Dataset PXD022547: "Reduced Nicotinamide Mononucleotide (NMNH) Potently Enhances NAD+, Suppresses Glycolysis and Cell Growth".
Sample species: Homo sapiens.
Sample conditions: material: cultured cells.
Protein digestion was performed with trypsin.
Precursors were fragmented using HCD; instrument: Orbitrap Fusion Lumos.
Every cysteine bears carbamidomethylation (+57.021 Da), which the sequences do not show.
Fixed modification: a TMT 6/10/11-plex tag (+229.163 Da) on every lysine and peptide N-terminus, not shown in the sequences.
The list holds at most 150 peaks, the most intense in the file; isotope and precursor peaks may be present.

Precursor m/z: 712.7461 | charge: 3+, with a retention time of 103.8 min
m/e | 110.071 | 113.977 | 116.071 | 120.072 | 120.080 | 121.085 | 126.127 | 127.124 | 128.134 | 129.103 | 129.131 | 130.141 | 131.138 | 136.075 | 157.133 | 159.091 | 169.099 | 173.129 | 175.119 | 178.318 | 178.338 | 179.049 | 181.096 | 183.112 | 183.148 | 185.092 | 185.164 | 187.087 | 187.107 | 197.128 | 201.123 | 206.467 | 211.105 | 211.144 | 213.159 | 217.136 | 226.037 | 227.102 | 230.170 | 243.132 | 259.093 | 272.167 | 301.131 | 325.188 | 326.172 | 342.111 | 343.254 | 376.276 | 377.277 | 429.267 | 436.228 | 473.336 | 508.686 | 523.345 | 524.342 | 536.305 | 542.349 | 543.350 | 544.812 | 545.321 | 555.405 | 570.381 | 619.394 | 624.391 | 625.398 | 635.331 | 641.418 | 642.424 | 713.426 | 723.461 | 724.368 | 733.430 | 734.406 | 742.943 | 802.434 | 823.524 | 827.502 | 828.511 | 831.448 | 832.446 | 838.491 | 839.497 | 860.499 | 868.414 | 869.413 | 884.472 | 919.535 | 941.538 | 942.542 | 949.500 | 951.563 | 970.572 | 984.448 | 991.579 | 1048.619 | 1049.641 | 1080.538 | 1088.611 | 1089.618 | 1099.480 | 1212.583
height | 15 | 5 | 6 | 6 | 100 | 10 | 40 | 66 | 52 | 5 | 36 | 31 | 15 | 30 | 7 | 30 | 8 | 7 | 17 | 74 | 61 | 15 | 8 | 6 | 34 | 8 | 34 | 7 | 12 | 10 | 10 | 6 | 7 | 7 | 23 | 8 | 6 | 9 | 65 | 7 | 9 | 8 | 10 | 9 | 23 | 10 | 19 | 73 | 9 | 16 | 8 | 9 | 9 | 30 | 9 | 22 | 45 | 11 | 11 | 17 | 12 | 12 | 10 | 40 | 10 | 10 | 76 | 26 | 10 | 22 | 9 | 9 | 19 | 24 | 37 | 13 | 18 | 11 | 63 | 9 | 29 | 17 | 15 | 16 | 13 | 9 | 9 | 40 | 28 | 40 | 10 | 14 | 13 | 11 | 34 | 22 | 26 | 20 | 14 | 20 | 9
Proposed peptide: QALVWNFPIDVTFK [99%]
Calculated mass: 2135.2185 Da; Precursor mass error: -0.9 ppm; Source protein: B9 domain-containing protein 1 (B9D1, Q9UPM9); Organism: Homo sapiens
Matched peaks: 120.080 F immonium | 121.085 F immonium M+1 | 126.127 tag reporter | 127.124 tag reporter | 128.134 tag reporter | 129.131 tag reporter | 130.141 tag reporter | 131.138 tag reporter | 159.091 W immonium | 230.170 intact tag | 326.172 int(PID) | 376.276 y1 | 377.277 y1 M+1 | 429.267 b2 | 523.345 y2 | 542.349 b3 | 543.350 b3 M+1 | 624.391 y3 | 625.398 y3 M+1 | 641.418 b4 | 642.424 b4 M+1 | 723.461 y4 | 827.502 b5 | 828.511 b5 M+1 | 838.491 y5 | 839.497 y5 M+1 | 941.538 b6 | 942.542 b6 M+1 | 951.563 y6 | 1048.619 y7 | 1088.611 b7 | 1089.618 b7 M+1